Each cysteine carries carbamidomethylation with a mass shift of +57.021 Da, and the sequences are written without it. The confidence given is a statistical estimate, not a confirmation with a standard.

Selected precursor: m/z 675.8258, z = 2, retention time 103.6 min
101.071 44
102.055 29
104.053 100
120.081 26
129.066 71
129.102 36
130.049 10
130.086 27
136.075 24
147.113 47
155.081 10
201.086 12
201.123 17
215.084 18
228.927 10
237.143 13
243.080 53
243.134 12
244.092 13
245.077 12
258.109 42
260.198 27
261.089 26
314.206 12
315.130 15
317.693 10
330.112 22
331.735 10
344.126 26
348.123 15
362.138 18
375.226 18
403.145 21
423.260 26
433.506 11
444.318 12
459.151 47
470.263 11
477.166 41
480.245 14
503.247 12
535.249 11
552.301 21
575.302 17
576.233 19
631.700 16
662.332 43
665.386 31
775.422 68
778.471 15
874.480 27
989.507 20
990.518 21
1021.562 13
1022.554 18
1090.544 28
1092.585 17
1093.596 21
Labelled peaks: a1 (102.055), imm M (104.053), y1-H2O (129.102), b1 (130.049), y1-NH3 (130.086), y1 (147.113), int. AE (201.086), int. LS (201.123), b2-H2O (243.080), int. ED (245.077), y2 (260.198), b2 (261.089), int. MTD-H2O (330.112), b3-H2O (344.126), int. MTD (348.123), b3 (362.138), y3 (375.226), int. SAED (403.145), b4-H2O (459.151), b4 (477.166), y5 (575.302), b5 (576.233), y6 (662.332), y7 (775.422), y8 (874.480), y9 (989.507), y9 M+1 (990.518), y10 (1090.544)
Likeliest peptide: [Acetyl]-SMTDVLSAEDIK
Confidence: 0.99
Alternatives: none in contention
Mods: acetylation on the N-terminus | Chemical formula: C56H95N13O23S | Precursor mass error: -1.0 ppm | Matched intensity: 59% | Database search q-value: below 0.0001 | Protein: Parvalbumin alpha (Pvalb, P32848) | Organism: Mus musculus
Likely interfering peptide: GAEADQIIEYLK (2+), giving b2 (129.066), b3 (258.109), y3 (423.260), y4 (552.301), y5 (665.386), y6 (778.471), y9 (1092.585)

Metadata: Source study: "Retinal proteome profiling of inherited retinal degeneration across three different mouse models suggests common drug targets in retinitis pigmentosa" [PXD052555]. The sample originates from Mus musculus. Conditions of this sample: material: retina; genotype: Pde6b rd10 homozygous; health: retinitis pigmentosa model; time: postnatal day 38; setting: dark rearing to postnatal day 28, then cyclic light rearing for 9 days; sex: male. Digested with trypsin. Fragment spectra were generated by HCD and measured on Q Exactive.